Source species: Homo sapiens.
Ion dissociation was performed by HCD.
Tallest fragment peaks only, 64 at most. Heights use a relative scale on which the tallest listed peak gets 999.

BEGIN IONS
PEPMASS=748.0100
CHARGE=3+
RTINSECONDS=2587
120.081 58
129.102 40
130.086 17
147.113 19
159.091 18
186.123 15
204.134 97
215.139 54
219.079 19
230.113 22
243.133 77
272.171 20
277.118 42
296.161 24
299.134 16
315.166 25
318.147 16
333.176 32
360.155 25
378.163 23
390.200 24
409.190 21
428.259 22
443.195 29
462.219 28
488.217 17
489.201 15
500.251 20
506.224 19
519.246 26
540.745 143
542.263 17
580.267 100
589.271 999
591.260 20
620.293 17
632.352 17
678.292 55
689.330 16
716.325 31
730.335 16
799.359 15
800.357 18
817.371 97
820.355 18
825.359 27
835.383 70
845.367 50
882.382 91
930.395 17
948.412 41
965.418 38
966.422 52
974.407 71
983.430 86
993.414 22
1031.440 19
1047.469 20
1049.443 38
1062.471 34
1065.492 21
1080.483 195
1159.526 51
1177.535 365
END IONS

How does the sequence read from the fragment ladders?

From precursor m/z 748.0100 and charge 3+, the neutral mass comes to 2241.008 Da.

y series read C-terminus first; origin at water plus a proton (19.018):
y1 147.113: +128.095 = K
y2 204.134: +57.021 = G
y3 333.176: +129.042 = E
y4 462.219: +129.043 = E
y5 591.260: +129.041 = E
y6 678.292: +87.032 = S
y7 825.359: +147.067 = F
y8 882.382: +57.023 = G
y9 983.430: +101.048 = T
y10 1080.483: +97.053 = P
y11 1177.535: +97.052 = P
Last y ion to MH+: 1064.48 = an unassigned stretch

b ladder, starting at 1.007 for a proton, read from the N-terminus:
b2 243.133: +242.126 = a gap, perhaps E + L/I, or K + N
b3 390.200: +147.067 = F
b4 519.246: +129.046 = E
b5 620.293: +101.047 = T
b7 835.383: +215.090 = a gap, perhaps N + T, or Q + S
b8 966.422: +131.039 = M
b9 1065.492: +99.070 = V

These singly charged ions give only part of the sequence: [242.126]FET[215.090]MVPPTGFSEEEGK.

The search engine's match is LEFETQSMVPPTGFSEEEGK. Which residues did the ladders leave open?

242.126 Da is LE, whose residues add up to 242.127.
215.090 Da is QS, whose residues add up to 215.091.
Calculated mass 2241.015 Da; observed 2241.008 Da.

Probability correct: 99%
Peak annotations: 589.271 y11^2, 1177.535 y11, 1080.483 y10, 540.745 y10^2, 580.267 y11-18^2, 817.371 b7-18, 204.134 y2, 882.382 y8, 983.430 y9, 243.133 b2, 835.383 b7, 120.081 immonium F, 678.292 y6, 215.139 a2, 966.422 b8, 1159.526 y11-18, 277.118 EF internal, 948.412 b8-18, 129.102 y1-18, 965.418 y9-18, 1062.471 y10-18, 333.176 y3, 462.219 y4, 825.359 y7, 519.246 b4, 315.166 y3-18, 360.155 FET-18 internal, 296.161 PPT internal, 390.200 b3, 378.163 FET internal, 230.113 TQ internal, 1065.492 b9, 500.251 PPTGF internal, 591.260 y5, 219.079 SM internal, 147.113 y1, 506.224 FETQ internal, 130.086 y1-17, 620.293 b5, 318.147 SMV internal, 730.335 b6-18, 186.123 y2-18